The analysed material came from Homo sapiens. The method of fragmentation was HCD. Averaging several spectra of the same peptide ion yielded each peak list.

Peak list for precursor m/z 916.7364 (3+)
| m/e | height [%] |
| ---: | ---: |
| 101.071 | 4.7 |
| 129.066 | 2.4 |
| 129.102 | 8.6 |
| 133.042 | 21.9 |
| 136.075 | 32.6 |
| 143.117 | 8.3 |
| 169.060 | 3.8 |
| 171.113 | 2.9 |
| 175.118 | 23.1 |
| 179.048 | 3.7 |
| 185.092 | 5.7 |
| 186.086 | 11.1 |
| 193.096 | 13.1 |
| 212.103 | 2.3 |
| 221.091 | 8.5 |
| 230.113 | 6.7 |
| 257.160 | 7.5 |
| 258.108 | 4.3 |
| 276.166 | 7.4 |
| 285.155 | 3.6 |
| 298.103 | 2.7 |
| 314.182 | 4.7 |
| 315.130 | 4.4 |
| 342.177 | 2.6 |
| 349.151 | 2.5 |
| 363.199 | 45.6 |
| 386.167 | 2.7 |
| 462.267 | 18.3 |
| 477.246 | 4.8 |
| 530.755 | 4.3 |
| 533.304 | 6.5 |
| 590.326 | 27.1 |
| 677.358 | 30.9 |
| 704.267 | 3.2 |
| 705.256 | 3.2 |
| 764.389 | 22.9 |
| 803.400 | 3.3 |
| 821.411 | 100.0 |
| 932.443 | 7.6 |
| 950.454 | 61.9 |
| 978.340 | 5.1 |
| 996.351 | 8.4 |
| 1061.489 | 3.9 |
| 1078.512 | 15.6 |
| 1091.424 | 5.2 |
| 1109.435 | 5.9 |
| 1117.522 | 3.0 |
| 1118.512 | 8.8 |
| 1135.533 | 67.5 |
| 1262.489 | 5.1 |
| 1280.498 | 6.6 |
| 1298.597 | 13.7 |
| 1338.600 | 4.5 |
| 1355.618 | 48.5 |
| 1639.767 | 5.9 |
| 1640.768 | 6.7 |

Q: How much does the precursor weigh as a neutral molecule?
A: In daltons, 2747.187, from (m/z − 1.00728) × 3.

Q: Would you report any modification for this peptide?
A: Yes, specifically carbamidomethylation on C5 and carbamidomethylation on C9.

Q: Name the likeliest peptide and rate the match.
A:
#1 QTSSC[+57.0215]GTGC[+57.0215]GIGGGIGYGQEGSSGAVSTR (confidence 0.99)

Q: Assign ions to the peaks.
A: 101.071 a1, 129.066 int(GA), 133.042 imm C(cam), 136.075 imm Y, 143.117 int(GI-CO), 171.113 int(GI), 175.118 y1, 186.086 int(GQ), 193.096 int(GY-CO), 212.103 b2-H2O, 221.091 int(GY), 230.113 b2, 258.108 int(QE), 276.166 y2, 285.155 int(GIGG), 315.130 int(GQE), 349.151 int(YGQ), 363.199 y3, 386.167 b4-H2O, 462.267 y4, 530.755 y11-H2O²⁺, 533.304 y5, 590.326 y6, 677.358 y7, 704.267 b7-H2O, 705.256 b7-NH3, 764.389 y8, 803.400 y9-H2O, 821.411 y9, 932.443 y10-H2O, 950.454 y10, 978.340 b10-H2O, 996.351 b10, 1061.489 y11-NH3, 1078.512 y11, 1091.424 b11-H2O, 1109.435 b11, 1117.522 y12-H2O, 1118.512 y12-NH3, 1135.533 y12, 1262.489 b14-H2O, 1280.498 b14, 1298.597 y13, 1338.600 y14-NH3, 1355.618 y14, 1639.767 y18, 1640.768 y18+i

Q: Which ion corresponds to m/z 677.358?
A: m/z 677.358: y7, the last 7 residues (SGAVSTR), charge 1+.

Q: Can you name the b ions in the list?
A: b2, b10, b11 and b14.

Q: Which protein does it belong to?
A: Keratin-associated protein 1-1 (KRTAP1-1, Q07627), residues 87 to 115; the same sequence is also encoded elsewhere (other genes: 1).

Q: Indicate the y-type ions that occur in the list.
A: y1, y2, y3, y4, y5, y6, y7, y8, y9, y10, y11, y12, y13, y14 and y18.